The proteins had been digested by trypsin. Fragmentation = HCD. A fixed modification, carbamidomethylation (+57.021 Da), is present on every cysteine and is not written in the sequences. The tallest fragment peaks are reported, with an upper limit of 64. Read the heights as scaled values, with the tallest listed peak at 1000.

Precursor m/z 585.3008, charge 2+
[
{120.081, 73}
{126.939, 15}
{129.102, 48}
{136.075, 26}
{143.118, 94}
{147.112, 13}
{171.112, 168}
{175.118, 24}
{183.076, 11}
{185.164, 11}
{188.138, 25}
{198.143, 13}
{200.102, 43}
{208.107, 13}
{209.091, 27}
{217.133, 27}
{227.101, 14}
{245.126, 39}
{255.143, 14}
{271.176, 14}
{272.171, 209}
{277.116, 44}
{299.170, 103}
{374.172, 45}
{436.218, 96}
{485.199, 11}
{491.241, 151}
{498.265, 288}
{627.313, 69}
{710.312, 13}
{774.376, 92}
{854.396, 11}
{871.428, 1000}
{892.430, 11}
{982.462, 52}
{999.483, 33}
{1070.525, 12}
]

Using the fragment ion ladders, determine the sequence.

Given a precursor m/z of 585.3008 and a charge of 2+, the neutral mass equals 1168.587 Da.

y series from the C-terminal end, starting value H2O + H+ (19.018):
y1 175.118: +156.100 = R
y2 272.171: +97.053 = P
y4 498.265: +226.094 = a mass that would fit E + P
y5 627.313: +129.048 = E
y6 774.376: +147.063 = F
y7 871.428: +97.052 = P
y8 999.483: +128.055 = Q
y9 1070.525: +71.042 = A
Intact peptide (MH+) less the final y ion: 99.07 = V

b ions, from the N-terminus, starting at a proton (1.007):
b2 171.112: +170.105 = a mass that would fit A + V, or G + L/I
b3 299.170: +128.058 = Q

That gives VAQPFE[226.094]PR; these steps do not settle the rest.

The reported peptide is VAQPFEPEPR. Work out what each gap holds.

The gap of 226.094 is PE, calculated 226.095.
The peptide's calculated mass is 1168.588 Da.

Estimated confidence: 0.99
Explained peaks:
175.118,y1
272.171,y2
498.265,y4
627.313,y5
774.376,y6
871.428,y7
436.218,y7++
999.483,y8
1070.525,y9
171.112,b2
299.170,b3
255.143,y2-NH3
854.396,y7-NH3
982.462,y8-NH3
491.241,y8-H2O++
143.118,a2
271.176,a3
200.102,AQ internal
209.091,EP-H2O internal
217.133,PF-CO internal
227.101,EP internal
245.126,PF internal
277.116,FE internal
374.172,PFE internal
120.081,imm. F